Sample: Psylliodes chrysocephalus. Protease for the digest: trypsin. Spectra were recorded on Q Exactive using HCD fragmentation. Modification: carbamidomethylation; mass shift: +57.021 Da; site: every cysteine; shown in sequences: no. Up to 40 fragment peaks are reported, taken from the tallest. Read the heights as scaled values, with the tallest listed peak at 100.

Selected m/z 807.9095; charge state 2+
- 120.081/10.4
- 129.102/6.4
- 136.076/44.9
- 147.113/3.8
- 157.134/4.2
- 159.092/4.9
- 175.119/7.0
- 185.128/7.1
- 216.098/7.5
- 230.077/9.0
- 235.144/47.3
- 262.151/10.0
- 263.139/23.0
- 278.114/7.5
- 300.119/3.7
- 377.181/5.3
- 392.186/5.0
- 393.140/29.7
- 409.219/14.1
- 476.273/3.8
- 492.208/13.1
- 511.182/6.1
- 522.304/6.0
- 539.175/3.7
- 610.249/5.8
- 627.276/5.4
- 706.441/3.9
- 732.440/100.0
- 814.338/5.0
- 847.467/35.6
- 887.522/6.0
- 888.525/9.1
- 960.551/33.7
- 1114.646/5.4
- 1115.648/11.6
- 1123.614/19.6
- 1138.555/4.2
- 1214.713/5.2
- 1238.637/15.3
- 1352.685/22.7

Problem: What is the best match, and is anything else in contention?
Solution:
1. VYNDYLDPLLFSR | near certain, 99%

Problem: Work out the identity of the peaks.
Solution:
m/z 120.08: imm F
m/z 136.08: imm Y
m/z 175.12: y1
m/z 230.08: int(ND)
m/z 235.14: a2
m/z 262.15: y2
m/z 263.14: b2
m/z 278.11: int(YN)
m/z 377.18: b3
m/z 393.14: int(YND)
m/z 409.22: y3
m/z 492.21: b4
m/z 522.30: y4
m/z 732.44: y6
m/z 847.47: y7
m/z 960.55: y8
m/z 1123.61: y9
m/z 1238.64: y10
m/z 1352.69: y11

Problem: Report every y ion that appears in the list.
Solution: y1, y2, y3, y4, y6, y7, y8, y9, y10 and y11.

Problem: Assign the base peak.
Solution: That's y6 at m/z 732.440, in other words the last 6 residues (PLLFSR), charge 1+.

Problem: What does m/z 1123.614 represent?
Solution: m/z 1123.614 corresponds to y9, i.e. the last 9 residues (YLDPLLFSR), charge 1+.

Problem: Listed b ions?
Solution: b2, b3 and b4.